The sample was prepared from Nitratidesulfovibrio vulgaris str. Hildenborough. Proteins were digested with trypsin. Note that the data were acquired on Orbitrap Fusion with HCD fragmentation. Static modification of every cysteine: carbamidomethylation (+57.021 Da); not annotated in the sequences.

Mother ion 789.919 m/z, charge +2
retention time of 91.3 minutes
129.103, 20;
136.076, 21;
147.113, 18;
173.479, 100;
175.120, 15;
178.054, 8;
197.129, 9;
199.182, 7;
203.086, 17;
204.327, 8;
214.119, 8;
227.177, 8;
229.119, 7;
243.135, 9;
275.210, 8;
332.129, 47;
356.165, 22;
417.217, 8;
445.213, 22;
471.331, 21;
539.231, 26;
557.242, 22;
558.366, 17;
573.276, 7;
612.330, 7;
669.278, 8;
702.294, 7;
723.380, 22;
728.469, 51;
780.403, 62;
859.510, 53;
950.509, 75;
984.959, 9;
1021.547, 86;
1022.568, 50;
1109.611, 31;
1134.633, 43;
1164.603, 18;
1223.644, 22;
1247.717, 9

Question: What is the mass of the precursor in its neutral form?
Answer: Neutral mass = 2 × (m/z − 1.00728) = 1577.823 Da.

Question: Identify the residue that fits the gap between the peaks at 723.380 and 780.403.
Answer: A gap of 57.023 fits glycine (G), residue mass 57.021.

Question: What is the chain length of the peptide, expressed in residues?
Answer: Its length is 16 residues.

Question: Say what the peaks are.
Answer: 1021.547: y11 | 950.509: y10 | 780.403: y8 | 332.129: b3 | 1134.633: y12 | 723.380: y7 | 445.213: b4 | 136.076: Imm-Y | 203.086: b2 | 175.120: y1 | 1247.717: y13 | 243.135: internal EI | 227.177: internal II | 214.119: internal GGV | 417.217: a4 | 199.182: internal II-CO

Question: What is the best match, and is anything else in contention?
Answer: MAEIIAGLGGVAYSAR
Certainty: 99%

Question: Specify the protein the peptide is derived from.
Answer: Pyruvate ferredoxin/flavodoxin oxidoreductase, beta subunit, putative (DVU_3348, Q725S6), residues 154 to 169.